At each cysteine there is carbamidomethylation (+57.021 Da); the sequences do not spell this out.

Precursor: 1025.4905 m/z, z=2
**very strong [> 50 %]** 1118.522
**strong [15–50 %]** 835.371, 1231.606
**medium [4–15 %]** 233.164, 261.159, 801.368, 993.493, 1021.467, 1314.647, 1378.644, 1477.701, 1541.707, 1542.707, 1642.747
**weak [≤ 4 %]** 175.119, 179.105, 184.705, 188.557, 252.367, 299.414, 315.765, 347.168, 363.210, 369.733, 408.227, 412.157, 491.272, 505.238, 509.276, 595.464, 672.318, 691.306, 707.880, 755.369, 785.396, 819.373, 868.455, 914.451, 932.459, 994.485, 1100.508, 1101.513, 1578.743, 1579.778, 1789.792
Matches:
* LFFTYM[Oxidation]LPSVGSWSAGDR: 0.99
Modified residues: oxidation on M6 | Calculated mass: 2048.9666 Da | Share of listed intensity explained: 84% | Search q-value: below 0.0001 | Protein match: Septum formation-related domain-containing protein (FEAC_27440, A0A0D8FRB0) | Position in protein: 123-140 | Protein's organism: Ferrimicrobium acidiphilum | Neutral mass: 2048.966 Da | Residues whose order the peaks leave open: L1-F2, S9-V10, G11-W13, S14-A15, G16-D17
Identified fragments: 175.119 [y1] | 233.164 [a2] | 261.159 [b2] | 347.168 [y3] | 408.227 [b3] | 412.157 [int(TYM[Oxidation])] | 505.238 [y5] | 509.276 [b4] | 801.368 [b6-H2O] | 819.373 [b6] | 835.371 [y8] | 868.455 [b7-CH4SO] | 914.451 [b7-H2O] | 932.459 [b7] | 993.493 [parent-CH4SO^2+] | 1021.467 [y10] | 1100.508 [y11-H2O] | 1101.513 [y11-H2O M+1] | 1118.522 [y11] | 1231.606 [y12] | 1314.647 [y13-CH4SO] | 1378.644 [y13] | 1477.701 [y14-CH4SO] | 1541.707 [y14] | 1542.707 [y14 M+1] | 1642.747 [y15]

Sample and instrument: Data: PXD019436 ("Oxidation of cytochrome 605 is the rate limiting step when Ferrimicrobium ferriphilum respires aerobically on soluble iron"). This one is from Ferrimicrobium acidiphilum DSM 19497. Sample conditions: strain: DSM 19497; material: cells. The proteins underwent trypsin digestion. Mass spectrometer Orbitrap Fusion, fragmentation HCD.